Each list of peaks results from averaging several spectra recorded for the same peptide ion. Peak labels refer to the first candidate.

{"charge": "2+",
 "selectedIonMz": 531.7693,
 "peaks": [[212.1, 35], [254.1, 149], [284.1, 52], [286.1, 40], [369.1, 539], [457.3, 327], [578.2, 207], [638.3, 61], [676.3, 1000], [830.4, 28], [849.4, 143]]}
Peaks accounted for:
369.1	b(4)-H2O
676.3	y(6)
830.4	y(8)-H2O
Proposed sequence: (ac)-ATTAVSVDEK - 0.60

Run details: Origin (species): Zea mays. For these spectra the fragmentation method was HCD. The fragment scans are low resolution (about ±0.5 m/z).